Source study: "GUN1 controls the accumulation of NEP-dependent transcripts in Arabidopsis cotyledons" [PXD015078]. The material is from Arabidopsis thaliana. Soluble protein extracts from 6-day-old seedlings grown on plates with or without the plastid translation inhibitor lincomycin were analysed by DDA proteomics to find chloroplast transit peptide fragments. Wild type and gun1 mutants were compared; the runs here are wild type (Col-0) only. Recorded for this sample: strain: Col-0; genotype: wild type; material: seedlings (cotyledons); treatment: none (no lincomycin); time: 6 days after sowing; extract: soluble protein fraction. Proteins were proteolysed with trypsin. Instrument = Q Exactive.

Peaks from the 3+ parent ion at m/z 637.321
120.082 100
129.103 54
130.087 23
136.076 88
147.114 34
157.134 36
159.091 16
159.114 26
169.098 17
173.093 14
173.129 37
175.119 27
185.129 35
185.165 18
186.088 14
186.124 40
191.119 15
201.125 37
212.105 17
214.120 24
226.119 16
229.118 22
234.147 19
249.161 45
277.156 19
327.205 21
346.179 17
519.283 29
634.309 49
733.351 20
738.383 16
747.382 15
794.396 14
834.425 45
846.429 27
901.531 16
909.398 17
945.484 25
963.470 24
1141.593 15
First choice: LYSIADGQVESIDGDLSK, very likely, 90%
Molecular formula: C82H132N20O32 | Calculated monoisotopic mass: 1908.9317 Da | Matched intensity: 39% | Observed mass: 1908.941 Da | Residues the ladder does not order: L1-Y2, S3-V9, S11-I12, G14-L16
Fragment assignments:
120.082 100 ?
129.103 54 y1-H2O
130.087 23 y1-NH3
136.076 88 imm(Y)
147.114 34 y1
157.134 36 ?
159.091 16 ?
159.114 26 ?
169.098 17 ?
173.093 14 ?
173.129 37 ?
175.119 27 ?
185.129 35 ?
185.165 18 ?
186.088 14 ?
186.124 40 ?
191.119 15 ?
201.125 37 ?
212.105 17 ?
214.120 24 ?
226.119 16 ?
229.118 22 ?
234.147 19 y2
249.161 45 a2
277.156 19 b2
327.205 21 ?
346.179 17 b3-H2O
519.283 29 y5
634.309 49 y6
733.351 20 ?
738.383 16 ?
747.382 15 ?
794.396 14 ?
834.425 45 y8
846.429 27 ?
901.531 16 ?
909.398 17 ?
945.484 25 ?
963.470 24 y9
1141.593 15 ?